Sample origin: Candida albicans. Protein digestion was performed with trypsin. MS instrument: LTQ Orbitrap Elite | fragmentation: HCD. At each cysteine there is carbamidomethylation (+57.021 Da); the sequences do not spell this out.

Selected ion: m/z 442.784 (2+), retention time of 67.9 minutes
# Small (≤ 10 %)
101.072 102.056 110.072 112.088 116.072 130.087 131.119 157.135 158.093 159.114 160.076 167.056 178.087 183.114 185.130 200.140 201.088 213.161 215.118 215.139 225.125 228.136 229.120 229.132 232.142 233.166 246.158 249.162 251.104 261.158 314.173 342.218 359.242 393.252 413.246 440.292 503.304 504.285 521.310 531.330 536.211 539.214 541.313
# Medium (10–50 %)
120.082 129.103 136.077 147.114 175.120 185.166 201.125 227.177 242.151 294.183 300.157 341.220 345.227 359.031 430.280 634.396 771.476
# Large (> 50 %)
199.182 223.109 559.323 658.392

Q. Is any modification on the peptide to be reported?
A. No reportable modification.

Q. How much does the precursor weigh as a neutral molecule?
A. In daltons, 883.553, from (m/z − 1.00728) × 2.

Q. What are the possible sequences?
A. LLVEAIAR 99%

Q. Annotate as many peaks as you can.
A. 102.056 E immonium; 112.088 R-NH3 immonium; 157.135 internal AI-CO; 158.093 y1-NH3; 175.120 y1; 185.130 internal AI; 185.166 internal LV-CO; 199.182 a2; 201.088 internal EA; 201.125 internal VE-CO; 213.161 internal LV; 227.177 b2; 229.120 internal VE; 229.132 y2-NH3; 246.158 y2; 300.157 internal VEA; 314.173 internal EAI; 342.218 y3-NH3; 359.242 y3; 430.280 y4; 541.313 y5-H2O; 559.323 y5; 658.392 y6; 771.476 y7

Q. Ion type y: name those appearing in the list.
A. y1, y2, y3, y4, y5, y6 and y7.

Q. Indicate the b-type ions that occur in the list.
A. b2.

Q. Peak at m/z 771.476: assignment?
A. That's y7 at m/z 771.476, in other words the last 7 residues (LVEAIAR), charge 1+.